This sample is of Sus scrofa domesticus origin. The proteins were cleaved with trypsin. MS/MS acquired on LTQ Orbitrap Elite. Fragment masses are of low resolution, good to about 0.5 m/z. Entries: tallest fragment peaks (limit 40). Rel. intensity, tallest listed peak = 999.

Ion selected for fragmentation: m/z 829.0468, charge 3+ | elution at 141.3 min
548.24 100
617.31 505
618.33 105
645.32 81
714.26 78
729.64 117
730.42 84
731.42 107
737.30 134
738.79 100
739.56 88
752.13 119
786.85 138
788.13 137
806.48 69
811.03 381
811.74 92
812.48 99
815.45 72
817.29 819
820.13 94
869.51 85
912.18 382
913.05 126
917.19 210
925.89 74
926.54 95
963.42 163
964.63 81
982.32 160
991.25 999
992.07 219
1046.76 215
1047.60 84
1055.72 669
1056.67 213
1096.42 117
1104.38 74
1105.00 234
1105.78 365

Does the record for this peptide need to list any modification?
Yes, this peptide has carbamidomethylation on C14.

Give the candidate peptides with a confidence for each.
EFVEGTFTFHADLC[Carbamidomethyl]TLPEDEK
Estimated confidence: 99%

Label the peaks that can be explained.
617.31: y5
618.33: y5 isotope
645.32: b6-H2O
714.26: y12++
737.30: y19+++
788.13: y13++
869.51: b15-H2O++
912.18: y15++
925.89: b16-H2O++
991.25: y17++ or y8
1055.72: y18++
1104.38: y9
1105.00: y19++
1105.78: b19++